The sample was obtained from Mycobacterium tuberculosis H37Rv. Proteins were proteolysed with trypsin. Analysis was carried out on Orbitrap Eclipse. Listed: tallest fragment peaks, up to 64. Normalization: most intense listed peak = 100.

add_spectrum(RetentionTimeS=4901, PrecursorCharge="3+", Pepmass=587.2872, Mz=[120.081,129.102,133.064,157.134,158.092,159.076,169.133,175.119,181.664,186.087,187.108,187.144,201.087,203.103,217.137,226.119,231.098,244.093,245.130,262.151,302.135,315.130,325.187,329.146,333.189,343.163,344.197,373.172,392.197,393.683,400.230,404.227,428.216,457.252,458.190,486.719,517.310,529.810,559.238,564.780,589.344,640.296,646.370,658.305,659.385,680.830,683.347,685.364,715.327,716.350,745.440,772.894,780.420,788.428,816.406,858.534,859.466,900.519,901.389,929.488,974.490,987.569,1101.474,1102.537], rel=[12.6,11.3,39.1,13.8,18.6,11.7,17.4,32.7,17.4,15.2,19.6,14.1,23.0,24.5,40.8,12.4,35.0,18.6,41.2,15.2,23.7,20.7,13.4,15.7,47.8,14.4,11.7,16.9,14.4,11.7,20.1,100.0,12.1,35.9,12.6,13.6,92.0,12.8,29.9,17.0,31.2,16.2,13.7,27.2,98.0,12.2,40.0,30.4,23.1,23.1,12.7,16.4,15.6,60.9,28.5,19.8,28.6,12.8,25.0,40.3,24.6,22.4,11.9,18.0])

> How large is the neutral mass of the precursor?
The neutral mass is 1758.840 Da, from (m/z − 1.00728) × 3.

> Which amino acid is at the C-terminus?
Arginine, symbol R.

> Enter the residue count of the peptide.
19 residues in total.

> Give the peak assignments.
- 175.12: y1 +R
- 262.15: y2 +S
- 333.19: y3 +A
- 404.23: y4 +A
- 517.31: y5 +I
- 659.39: y7 +AA
- 788.43: y8 +E
- 859.47: y9 +A
- 974.49: y10 +D
- 231.10: b2 +TE
- 302.14: b3 +A
- 373.17: b4 +A
- 559.24: b6 +AD
- 658.31: b7 +V
- 715.33: b8 +G
- 901.39: b10 +AD
- 1101.47: b12 +AE
- 158.09: y1-NH3
- 640.30: b7-H2O
- 203.10: a2
- 159.08: int. AS
- 201.09: int. EA
- 244.09: int. GAD
- 315.13: int. GADA
- 329.15: int. AAAD
- 343.16: int. EAAA

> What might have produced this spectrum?
  TEAAADVGADAEAAIAASR (0.99)